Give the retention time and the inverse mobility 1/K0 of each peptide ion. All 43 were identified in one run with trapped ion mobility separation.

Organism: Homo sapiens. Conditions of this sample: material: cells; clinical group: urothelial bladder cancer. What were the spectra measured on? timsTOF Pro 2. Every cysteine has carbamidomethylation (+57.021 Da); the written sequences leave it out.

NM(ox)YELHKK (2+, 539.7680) RT 5.7 min; 1/K0 = 0.820
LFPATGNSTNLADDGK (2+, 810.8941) RT 34.2 min; 1/K0 = 1.043
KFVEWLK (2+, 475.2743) RT 24.2 min; 1/K0 = 0.794
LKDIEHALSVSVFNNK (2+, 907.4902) RT 29.2 min; 1/K0 = 1.113
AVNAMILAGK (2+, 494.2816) RT 23.8 min; 1/K0 = 0.834
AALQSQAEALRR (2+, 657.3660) RT 12.8 min; 1/K0 = 0.948
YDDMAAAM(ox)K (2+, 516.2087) RT 9.3 min; 1/K0 = 0.803
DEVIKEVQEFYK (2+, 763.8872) RT 30.8 min; 1/K0 = 1.042
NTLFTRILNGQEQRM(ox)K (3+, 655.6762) RT 20.3 min; 1/K0 = 0.862
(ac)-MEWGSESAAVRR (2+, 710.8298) RT 25.0 min; 1/K0 = 0.995
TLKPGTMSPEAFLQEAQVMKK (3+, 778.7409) RT 33.4 min; 1/K0 = 1.020
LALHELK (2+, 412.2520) RT 13.8 min; 1/K0 = 0.770
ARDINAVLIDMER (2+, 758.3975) RT 29.9 min; 1/K0 = 1.010
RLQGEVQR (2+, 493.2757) RT 6.0 min; 1/K0 = 0.807
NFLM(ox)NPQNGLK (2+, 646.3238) RT 23.0 min; 1/K0 = 0.908
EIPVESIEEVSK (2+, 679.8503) RT 27.3 min; 1/K0 = 0.919
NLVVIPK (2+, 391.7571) RT 22.5 min; 1/K0 = 0.776
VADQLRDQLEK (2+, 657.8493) RT 15.3 min; 1/K0 = 0.926
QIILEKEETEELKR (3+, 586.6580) RT 17.0 min; 1/K0 = 0.838
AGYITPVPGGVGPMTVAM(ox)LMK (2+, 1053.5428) RT 41.1 min; 1/K0 = 1.195
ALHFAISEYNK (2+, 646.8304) RT 23.3 min; 1/K0 = 0.920
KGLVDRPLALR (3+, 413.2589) RT 17.2 min; 1/K0 = 0.772
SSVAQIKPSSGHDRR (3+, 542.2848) RT 6.2 min; 1/K0 = 0.784
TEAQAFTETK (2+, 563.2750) RT 11.6 min; 1/K0 = 0.847
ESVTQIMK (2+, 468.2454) RT 17.6 min; 1/K0 = 0.788
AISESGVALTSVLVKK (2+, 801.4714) RT 29.5 min; 1/K0 = 1.110
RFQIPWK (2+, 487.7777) RT 26.4 min; 1/K0 = 0.804
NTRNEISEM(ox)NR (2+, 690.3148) RT 6.0 min; 1/K0 = 0.910
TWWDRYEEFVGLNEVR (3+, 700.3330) RT 39.3 min; 1/K0 = 0.914
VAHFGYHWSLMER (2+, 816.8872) RT 27.0 min; 1/K0 = 1.059
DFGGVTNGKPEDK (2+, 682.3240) RT 11.2 min; 1/K0 = 0.970
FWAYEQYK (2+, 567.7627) RT 25.6 min; 1/K0 = 0.879
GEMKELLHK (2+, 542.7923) RT 10.9 min; 1/K0 = 0.831
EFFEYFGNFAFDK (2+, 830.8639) RT 41.9 min; 1/K0 = 1.050
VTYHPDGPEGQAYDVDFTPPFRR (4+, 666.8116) RT 29.2 min; 1/K0 = 0.878
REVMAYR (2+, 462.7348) RT 10.1 min; 1/K0 = 0.785
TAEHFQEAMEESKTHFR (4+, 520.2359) RT 16.1 min; 1/K0 = 0.781
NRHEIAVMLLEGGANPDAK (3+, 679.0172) RT 27.8 min; 1/K0 = 0.945
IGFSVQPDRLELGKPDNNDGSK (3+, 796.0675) RT 26.5 min; 1/K0 = 0.990
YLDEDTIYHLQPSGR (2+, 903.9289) RT 26.3 min; 1/K0 = 1.087
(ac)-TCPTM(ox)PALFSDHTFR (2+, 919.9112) RT 28.9 min; 1/K0 = 1.096
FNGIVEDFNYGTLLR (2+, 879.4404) RT 39.4 min; 1/K0 = 1.062
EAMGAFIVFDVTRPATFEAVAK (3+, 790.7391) RT 41.2 min; 1/K0 = 1.024